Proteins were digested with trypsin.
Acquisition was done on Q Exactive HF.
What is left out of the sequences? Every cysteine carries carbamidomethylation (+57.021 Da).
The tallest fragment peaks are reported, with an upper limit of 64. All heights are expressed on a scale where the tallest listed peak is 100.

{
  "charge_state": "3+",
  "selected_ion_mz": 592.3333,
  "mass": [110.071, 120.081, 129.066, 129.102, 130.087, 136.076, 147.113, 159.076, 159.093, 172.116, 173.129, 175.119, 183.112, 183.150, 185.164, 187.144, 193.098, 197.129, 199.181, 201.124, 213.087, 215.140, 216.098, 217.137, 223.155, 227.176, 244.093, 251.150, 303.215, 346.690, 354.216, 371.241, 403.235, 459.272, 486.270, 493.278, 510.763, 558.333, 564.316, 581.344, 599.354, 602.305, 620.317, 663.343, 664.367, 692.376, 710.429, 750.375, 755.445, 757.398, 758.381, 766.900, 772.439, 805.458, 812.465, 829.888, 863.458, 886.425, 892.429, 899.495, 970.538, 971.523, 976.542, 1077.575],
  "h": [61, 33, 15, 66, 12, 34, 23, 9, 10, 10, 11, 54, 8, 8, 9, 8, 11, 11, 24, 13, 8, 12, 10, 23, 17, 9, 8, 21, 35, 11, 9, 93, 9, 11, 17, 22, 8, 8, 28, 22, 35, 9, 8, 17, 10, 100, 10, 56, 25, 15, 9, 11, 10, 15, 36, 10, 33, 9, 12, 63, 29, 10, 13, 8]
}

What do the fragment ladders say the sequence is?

Neutral precursor mass: 1773.978 Da, from m/z 592.3333 at charge 3+.

Reading from the C-terminal end, the y series starts at water plus a proton (19.018):
y1 175.119: +156.101 = R
y3 371.241: +196.122 = maybe P + V; order not shown
y4 486.270: +115.029 = D
y5 599.354: +113.084 = L/I
y(n) 755.445: +156.091 = maybe R, or G + V; order not shown
y(n) 812.465: +57.020 = G
y(n) 899.495: +87.030 = S
y(n) 970.538: +71.043 = A
Between the last y ion and the whole peptide (MH+): 804.45 = residues left unassigned

b ladder, read from the N-terminal end, beginning with a proton (1.007):
b2 251.150: +250.143 = maybe H + L/I; order not shown
b4 493.278: +242.128 = maybe E + L/I, or K + N; order not shown
b5 564.316: +71.038 = A
b6 692.376: +128.060 = Q
b7 805.458: +113.082 = L/I
b(n) 1077.575: +272.117 = residues left unassigned

b 1077.575 plus y 755.445 differs from the neutral mass plus two protons by 57.03 = G
b 1077.575 plus y 599.354 differs from the neutral mass plus two protons by 99.06 = V

Together the steps give (250.143 Da)(242.128 Da)AQLASGGVLD(196.122 Da)R, with each open stretch written as its mass. Any L could be I.

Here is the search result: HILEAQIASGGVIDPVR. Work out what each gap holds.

HI accounts for the 250.143 gap (calc. 250.143).
LE accounts for the 242.128 gap (calc. 242.127).
PV accounts for the 196.122 gap (calc. 196.121).
Total: 1773.974 Da calculated, 1773.978 Da from the precursor.

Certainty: 99%
Labelled peaks: [(692.376, "b6"), (371.241, "y3"), (899.495, "y9"), (110.071, "imm. H"), (175.119, "y1"), (812.465, "y8"), (599.354, "y5"), (970.538, "y10"), (564.316, "b5"), (755.445, "y7"), (199.181, "IL-CO internal"), (493.278, "b4"), (581.344, "y5-H2O"), (251.150, "b2"), (486.270, "y4"), (223.155, "a2"), (805.458, "b7"), (197.129, "PV internal"), (346.690, "b6++"), (216.098, "ASG internal"), (227.176, "IL internal"), (403.235, "b7++"), (354.216, "y3-NH3"), (159.076, "AS internal"), (1077.575, "b11"), (213.087, "DP internal")]